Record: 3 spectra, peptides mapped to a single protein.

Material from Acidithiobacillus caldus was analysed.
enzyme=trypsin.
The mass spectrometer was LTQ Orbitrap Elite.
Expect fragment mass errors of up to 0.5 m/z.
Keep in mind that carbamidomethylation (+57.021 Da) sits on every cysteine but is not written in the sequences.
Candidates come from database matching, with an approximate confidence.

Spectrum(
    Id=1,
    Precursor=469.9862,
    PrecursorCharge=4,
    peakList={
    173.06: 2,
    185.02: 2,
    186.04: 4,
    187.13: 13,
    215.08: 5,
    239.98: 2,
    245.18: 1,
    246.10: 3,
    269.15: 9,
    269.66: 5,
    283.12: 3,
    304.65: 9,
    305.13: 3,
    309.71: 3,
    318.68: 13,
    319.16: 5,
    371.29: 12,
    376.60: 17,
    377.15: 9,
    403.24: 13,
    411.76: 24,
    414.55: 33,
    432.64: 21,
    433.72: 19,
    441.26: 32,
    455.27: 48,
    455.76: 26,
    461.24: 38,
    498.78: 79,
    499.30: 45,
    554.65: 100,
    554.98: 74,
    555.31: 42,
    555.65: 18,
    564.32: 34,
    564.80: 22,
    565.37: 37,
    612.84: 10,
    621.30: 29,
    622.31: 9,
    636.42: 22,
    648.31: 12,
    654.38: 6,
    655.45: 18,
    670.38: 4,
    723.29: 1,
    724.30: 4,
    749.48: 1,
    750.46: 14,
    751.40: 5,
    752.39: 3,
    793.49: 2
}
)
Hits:
1. THVGGIANMSSPAVWHGR, 0.99
Explained peaks: 215.08 = y2-NH3, 283.12 = b6²⁺, 318.68 = b7²⁺, 376.60 = y10³⁺, 411.76 = y7²⁺, 414.55 = y11³⁺, 441.26 = b9²⁺, 455.27 = y8²⁺, 498.78 = y9²⁺, 555.31 = y4, 564.32 = y10²⁺, 565.37 = b6, 621.30 = y11²⁺, 636.42 = b7, 654.38 = y5, 750.46 = b8, 751.40 = b8 isotope

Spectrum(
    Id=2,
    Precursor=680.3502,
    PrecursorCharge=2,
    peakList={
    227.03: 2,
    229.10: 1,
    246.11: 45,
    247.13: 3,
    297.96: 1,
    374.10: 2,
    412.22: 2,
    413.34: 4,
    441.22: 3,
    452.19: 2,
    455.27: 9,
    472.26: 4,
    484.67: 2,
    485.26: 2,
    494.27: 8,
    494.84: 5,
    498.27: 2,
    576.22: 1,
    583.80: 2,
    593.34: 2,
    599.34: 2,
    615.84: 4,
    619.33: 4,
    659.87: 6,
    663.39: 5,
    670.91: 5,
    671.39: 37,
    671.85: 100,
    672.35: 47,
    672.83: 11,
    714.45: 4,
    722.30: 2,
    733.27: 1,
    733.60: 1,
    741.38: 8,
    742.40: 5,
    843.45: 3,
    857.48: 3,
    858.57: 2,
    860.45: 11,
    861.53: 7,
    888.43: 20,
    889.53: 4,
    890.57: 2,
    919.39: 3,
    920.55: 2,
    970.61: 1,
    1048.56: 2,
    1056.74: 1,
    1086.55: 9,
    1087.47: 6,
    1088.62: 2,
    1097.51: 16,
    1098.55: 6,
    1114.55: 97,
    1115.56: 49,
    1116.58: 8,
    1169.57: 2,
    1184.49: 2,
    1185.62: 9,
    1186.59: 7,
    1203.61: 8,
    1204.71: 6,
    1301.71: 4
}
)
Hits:
1. RGVQWNFPEAR, 0.99
Explained peaks: 246.11 = y2, 413.34 = a4, 441.22 = b4, 455.27 = y4-NH3, 472.26 = y4, 619.33 = y5, 671.39 = parent-H2O²⁺, 741.38 = b6, 742.40 = b6 isotope, 860.45 = a7, 888.43 = b7, 889.53 = b7 isotope, 919.39 = y7, 920.55 = y7 isotope, 1086.55 = a9, 1097.51 = b9-NH3, 1098.55 = b9-NH3 isotope, 1114.55 = b9, 1115.56 = b9 isotope, 1185.62 = b10, 1203.61 = y10, 1204.71 = y10 isotope

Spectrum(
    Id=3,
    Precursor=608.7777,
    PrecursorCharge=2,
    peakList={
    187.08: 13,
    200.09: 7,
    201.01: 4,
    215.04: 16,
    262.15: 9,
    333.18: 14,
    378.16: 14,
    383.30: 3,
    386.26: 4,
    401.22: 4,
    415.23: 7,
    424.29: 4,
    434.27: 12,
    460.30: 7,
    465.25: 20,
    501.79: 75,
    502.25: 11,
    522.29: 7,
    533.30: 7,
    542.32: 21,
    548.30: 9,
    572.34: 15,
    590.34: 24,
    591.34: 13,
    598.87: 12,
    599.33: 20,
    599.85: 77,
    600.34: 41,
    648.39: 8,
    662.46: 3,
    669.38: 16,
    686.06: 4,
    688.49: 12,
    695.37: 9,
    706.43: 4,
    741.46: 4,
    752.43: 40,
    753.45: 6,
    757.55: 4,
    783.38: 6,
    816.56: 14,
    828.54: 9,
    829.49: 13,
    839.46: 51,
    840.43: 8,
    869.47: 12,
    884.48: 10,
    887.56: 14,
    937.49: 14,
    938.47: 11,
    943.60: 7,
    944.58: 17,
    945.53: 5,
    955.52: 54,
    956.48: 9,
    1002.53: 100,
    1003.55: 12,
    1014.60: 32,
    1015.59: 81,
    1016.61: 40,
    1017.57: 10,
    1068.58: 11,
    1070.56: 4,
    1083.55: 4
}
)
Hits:
1. DVYSGFNTAKD, 0.99
Explained peaks: 187.08 = a2, 215.04 = b2, 262.15 = y2, 333.18 = y3, 378.16 = b3, 434.27 = y4, 465.25 = b4, 501.79 = y9²⁺, 522.29 = b5, 542.32 = b10²⁺ or y10-H2O²⁺, 548.30 = y5, 599.85 = parent-H2O²⁺, 669.38 = b6, 695.37 = y6, 752.43 = y7, 753.45 = y7 isotope, 783.38 = b7, 839.46 = y8, 840.43 = y8 isotope, 884.48 = b8, 937.49 = b9-H2O, 955.52 = b9, 956.48 = b9 isotope, 1002.53 = y9, 1003.55 = y9 isotope

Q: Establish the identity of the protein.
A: TetH (tetH, A4ZV25).

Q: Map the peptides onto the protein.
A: RGVQWNFPEAR (102-112), THVGGIANMSSPAVWHGR (283-300), DVYSGFNTAKD (507-517).

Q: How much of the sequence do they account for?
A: 40 of its 517 residues (8%).